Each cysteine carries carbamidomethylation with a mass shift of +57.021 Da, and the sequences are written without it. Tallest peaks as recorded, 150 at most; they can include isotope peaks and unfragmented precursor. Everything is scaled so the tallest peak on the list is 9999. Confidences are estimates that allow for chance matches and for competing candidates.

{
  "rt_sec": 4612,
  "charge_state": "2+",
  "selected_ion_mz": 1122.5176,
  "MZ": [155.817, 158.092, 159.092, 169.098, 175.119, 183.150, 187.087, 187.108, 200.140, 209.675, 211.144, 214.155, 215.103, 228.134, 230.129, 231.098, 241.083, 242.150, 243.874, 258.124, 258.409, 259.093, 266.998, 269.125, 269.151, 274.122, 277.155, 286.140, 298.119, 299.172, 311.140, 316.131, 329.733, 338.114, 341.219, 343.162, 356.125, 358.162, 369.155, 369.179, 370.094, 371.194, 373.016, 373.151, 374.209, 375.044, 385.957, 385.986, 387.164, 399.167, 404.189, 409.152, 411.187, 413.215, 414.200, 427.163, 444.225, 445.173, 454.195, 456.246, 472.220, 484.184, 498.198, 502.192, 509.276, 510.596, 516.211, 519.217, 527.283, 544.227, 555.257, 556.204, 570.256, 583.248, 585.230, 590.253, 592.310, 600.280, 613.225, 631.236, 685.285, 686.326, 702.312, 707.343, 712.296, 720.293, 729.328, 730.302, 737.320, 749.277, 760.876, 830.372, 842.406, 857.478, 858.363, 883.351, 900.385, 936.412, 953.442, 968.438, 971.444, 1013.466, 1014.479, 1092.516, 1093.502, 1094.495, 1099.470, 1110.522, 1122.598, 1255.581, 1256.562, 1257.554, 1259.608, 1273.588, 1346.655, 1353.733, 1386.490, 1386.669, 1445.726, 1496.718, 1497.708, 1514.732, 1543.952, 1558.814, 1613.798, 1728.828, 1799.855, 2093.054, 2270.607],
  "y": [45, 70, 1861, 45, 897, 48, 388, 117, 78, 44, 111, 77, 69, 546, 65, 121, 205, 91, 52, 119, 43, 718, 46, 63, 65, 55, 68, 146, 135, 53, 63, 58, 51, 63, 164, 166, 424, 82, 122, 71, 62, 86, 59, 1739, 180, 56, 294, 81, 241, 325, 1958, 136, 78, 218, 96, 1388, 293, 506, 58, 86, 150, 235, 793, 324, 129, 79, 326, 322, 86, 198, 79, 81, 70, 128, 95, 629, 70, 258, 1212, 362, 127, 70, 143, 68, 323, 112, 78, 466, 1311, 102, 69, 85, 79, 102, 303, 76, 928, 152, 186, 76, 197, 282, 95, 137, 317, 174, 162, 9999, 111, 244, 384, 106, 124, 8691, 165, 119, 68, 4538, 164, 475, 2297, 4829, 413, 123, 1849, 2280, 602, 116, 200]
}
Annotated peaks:
y1 +R: 175.119
y3 +ND: 404.189
y4 +D: 519.217
y5 +A: 590.253
y6 +F: 737.320
y7 +Y: 900.385
y8 +L: 1013.466
y9 +P: 1110.522
y10 +Y: 1273.588
y11 +I: 1386.669
y12 +Q: 1514.732
y13 +V: 1613.798
y14 +D: 1728.828
y15 +A: 1799.855
b2 +EE: 259.093
b3 +W: 445.173
b4 +A: 516.211
b5 +D: 631.236
b6 +V: 730.302
b7 +Q: 858.363
b8 +I: 971.444
y1-NH3: 158.092
y3-NH3: 387.164
y4-NH3: 502.192
y6-NH3: 720.293
y7-NH3: 883.351
y9-H2O: 1092.516
y9-NH3: 1093.502
y10-H2O: 1255.581
y10-NH3: 1256.562
y12-H2O: 1496.718
y12-NH3: 1497.708
b2-H2O: 241.083
b3-H2O: 427.163
b4-H2O: 498.198
b5-H2O: 613.225
b6-H2O: 712.296
b8-H2O: 953.442
a2: 231.098
a6: 702.312
a7: 830.372
internal-PL-CO: 183.150
internal-DV-CO: 187.108
internal-VQ-CO: 200.140
internal-PL: 211.144
internal-QI-CO: 214.155
internal-DV: 215.103
internal-VQ: 228.134
internal-WA-CO: 230.129
internal-QI: 242.150
internal-WA: 258.124
internal-IY: 277.155
internal-ADV: 286.140
internal-EW-H2O: 298.119
internal-YF: 311.140
internal-EW: 316.131
internal-VQI: 341.219
internal-DVQ: 343.162
internal-WAD: 373.151
internal-IYP: 374.209
internal-ADVQ: 414.200
internal-DVQI: 456.246
internal-WADV: 472.220
internal-PLYFA: 592.310
internal-PLYFAD: 707.343
imm W: 159.092
Best candidate: EEWADVQIYPLYFADNDR
Probability: 0.99
PTMs: none
Calculated monoisotopic mass: 2243.0171 Da
Precursor error: +1.6 ppm
Backbone bonds with an ion: 15 of 17
Observed mass: 2243.021 Da

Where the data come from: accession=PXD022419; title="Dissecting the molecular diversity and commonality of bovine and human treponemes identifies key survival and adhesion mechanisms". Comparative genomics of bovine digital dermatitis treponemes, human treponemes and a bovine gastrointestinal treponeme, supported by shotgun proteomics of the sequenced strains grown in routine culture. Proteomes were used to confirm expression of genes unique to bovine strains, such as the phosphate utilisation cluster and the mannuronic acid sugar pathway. Sample details: organism: Treponema phagedenis; material: cell pellet. The enzyme used for digestion was trypsin. Spectrometer: Q Exactive.